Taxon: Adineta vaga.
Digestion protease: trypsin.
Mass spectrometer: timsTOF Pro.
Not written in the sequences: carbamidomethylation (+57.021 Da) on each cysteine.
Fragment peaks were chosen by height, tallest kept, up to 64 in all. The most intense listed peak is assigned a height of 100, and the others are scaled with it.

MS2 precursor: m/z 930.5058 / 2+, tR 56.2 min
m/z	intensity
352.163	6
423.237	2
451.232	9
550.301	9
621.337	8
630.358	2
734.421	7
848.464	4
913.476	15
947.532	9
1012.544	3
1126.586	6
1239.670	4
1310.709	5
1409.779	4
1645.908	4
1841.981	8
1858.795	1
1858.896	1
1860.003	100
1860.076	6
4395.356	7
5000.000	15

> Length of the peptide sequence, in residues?
Peptide length = 17 residues.

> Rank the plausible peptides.
VDHVVALNVPADEIVNR
Probability correct: 99%

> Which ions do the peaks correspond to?
352.16 b3 | 423.24 a4 | 451.23 b4 | 550.30 b5 | 621.34 b6 | 630.36 y5 | 734.42 b7 | 848.46 b8 | 913.48 y8 | 947.53 b9 | 1012.54 y9 | 1126.59 y10 | 1239.67 y11 | 1310.71 y12 | 1409.78 y13 | 1645.91 y15 | 1860.00 prec

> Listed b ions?
b3, b4, b5, b6, b7, b8 and b9.

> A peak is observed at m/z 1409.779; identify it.
The ion y13 gives the peak at m/z 1409.779; it corresponds to the last 13 residues (VALNVPADEIVNR), charge 1+.

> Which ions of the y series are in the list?
y5, y8, y9, y10, y11, y12, y13 and y15.